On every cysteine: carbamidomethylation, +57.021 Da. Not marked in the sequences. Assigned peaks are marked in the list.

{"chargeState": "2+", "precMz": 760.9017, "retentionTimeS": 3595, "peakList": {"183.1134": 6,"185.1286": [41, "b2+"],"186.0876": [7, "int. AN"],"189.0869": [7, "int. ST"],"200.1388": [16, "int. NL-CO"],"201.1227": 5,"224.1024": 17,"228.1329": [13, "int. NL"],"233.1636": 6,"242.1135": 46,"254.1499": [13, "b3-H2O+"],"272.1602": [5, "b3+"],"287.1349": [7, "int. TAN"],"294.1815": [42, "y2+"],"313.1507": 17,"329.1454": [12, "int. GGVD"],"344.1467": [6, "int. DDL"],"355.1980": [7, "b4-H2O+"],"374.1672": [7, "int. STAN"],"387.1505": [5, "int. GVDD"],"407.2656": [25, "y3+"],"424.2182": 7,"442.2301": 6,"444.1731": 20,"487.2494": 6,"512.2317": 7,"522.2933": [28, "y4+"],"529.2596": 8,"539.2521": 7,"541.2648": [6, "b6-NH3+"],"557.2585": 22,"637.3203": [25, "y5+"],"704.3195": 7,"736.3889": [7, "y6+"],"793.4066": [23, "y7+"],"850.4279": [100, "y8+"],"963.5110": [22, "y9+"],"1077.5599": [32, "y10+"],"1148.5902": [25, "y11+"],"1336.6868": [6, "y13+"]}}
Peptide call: IASTANLGGVDDLFK
ID confidence: 0.99
Chemical formula: C67H109N17O23
Error: +0.4 ppm
Matched intensity: 72%
Cleavages seen: 12 of 14
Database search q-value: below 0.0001
Protein: Clathrin heavy chain (LMXM_36_1630, E9AST4)
Taxon: Leishmania mexicana

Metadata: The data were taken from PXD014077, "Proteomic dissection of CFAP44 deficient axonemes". The sample is from Leishmania mexicana MHOM/GT/2001/U1103. Promastigotes extracted with 1% octylglucoside, then 1M NaCl; flagellar skeletons purified by sucrose gradient centrifugation; FASP tryptic digestion; LC-MS/MS on Q Exactive; label-free quantitation (SINQ). Conditions of this sample: strain: MHOM/GT/2001/U1103 Cas9 T7; material: flagellar skeletons (axonemes) of promastigotes; genotype: parental (Cas9 T7); extract: detergent- and salt-insoluble flagellar skeleton fraction. Digestion: trypsin. Acquired on Q Exactive with HCD.